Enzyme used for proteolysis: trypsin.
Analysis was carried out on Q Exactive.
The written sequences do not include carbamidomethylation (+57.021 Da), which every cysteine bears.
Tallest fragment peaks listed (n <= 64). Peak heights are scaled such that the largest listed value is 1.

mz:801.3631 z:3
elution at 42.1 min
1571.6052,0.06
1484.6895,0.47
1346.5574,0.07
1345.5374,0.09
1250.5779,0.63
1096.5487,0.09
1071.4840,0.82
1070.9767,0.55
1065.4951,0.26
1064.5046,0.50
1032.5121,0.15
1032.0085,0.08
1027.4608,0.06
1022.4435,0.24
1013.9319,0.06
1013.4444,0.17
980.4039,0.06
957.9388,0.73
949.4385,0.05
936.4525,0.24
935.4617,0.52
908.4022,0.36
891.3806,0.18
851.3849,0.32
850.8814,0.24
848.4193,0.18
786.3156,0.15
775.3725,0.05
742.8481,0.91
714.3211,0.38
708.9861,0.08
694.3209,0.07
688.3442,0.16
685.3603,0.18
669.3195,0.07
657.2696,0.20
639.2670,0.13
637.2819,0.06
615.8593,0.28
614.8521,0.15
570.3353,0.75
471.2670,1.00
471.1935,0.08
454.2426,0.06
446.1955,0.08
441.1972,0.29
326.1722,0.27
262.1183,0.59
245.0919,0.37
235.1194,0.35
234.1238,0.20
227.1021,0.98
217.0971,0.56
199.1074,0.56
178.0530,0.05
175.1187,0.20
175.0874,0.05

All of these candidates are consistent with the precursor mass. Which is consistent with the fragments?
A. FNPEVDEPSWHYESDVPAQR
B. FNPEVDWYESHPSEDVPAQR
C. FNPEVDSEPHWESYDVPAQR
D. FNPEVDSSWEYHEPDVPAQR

(C)
How many b and y ions does each candidate match? 12 for A, 10 for B, 17 for C and 10 for D.

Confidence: 99%
Peak annotations: 175.1187 [y1], 199.1074 [internal-PE-CO], 227.1021 [internal-PE], 234.1238 [a2], 235.1194 [internal-PH], 245.0919 [b2-NH3], 262.1183 [b2], 326.1722 [internal-PEV], 441.1972 [internal-PEVD], 454.2426 [y4-NH3], 471.1935 [b4-NH3], 471.2670 [y4], 570.3353 [y5], 657.2696 [internal-PEVDSE], 685.3603 [y6], 694.3209 [y11^2], 714.3211 [y18^3], 742.8481 [y12^2], 848.4193 [y7], 850.8814 [y14^2], 851.3849 [y14^2 M+1], 908.4022 [y15^2], 935.4617 [y8], 957.9388 [y16^2], 1013.4444 [y17-H2O^2], 1013.9319 [y17-NH3^2], 1022.4435 [y17^2], 1064.5046 [y9], 1070.9767 [y18^2], 1071.4840 [y18^2 M+1], 1250.5779 [y10], 1484.6895 [y12]